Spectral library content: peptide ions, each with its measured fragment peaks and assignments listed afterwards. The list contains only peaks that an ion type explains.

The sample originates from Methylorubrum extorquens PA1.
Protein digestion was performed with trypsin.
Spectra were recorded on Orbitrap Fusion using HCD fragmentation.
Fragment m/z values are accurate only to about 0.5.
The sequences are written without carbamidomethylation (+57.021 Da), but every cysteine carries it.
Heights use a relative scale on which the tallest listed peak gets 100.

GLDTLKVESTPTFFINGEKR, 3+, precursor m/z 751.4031
120.1 41 imm(F)
171.1 82 b2
175.1 19 y1
302.4 17 y5²⁺
303.3 36 y2
432.3 30 y3
489.4 33 y4
500.4 27 b5
505.9 59 y8²⁺
522.8 21 b10²⁺
556.5 18 y9²⁺
603.4 100 y5
604.7 54 y10²⁺
628.5 27 b6
716.6 99 y6
763.6 43 y13²⁺
813.3 61 y14²⁺
825.7 22 b15²⁺
863.6 37 y7
877.3 80 y15²⁺
915.7 20 a9
933.8 43 y16²⁺
1010.7 17 y8
1042.0 23 y18²⁺
1044.7 20 b10
1111.8 19 y9
1208.8 60 y10
1389.9 18 b13
ID confidence: 99%

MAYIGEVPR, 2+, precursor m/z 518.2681
136.0 37 imm(Y)
158.1 2 y1-NH3
175.0 22 y1 or a2
203.0 21 b2
272.1 8 y2
366.2 38 b3
367.2 2 b3 iso1
371.3 14 y3
372.3 2 y3 iso1
451.3 5 a4
500.5 7 y4
557.4 100 y5
558.4 13 y5 iso1
670.5 45 y6
671.5 5 y6 iso1
833.6 17 y7
834.6 3 y7 iso1
904.7 9 y8
905.8 2 y8 iso1
ID confidence: 99%

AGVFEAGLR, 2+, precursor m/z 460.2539
120.1 33 imm(F)
175.1 21 y1
200.2 4 a3
228.2 40 b3
375.3 7 b4
376.2 2 b4 iso1
416.3 63 y4
417.3 10 y4 iso1
527.4 11 y5-H2O
545.4 96 y5
546.4 14 y5 iso1
692.5 100 y6
693.5 29 y6 iso1
ID confidence: 99%

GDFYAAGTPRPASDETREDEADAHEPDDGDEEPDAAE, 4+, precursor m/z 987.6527
120.1 24 imm(F)
136.1 5 imm(Y)
148.0 78 y1
173.0 8 b2
201.1 8 y2-H2O
219.1 85 y2
290.2 13 y3
320.3 13 b3
502.3 100 y5
503.3 22 y5 iso1
554.1 8 b5
625.4 14 b6
1106.8 57 b31³⁺
1156.4 22 y21²⁺
ID confidence: 98%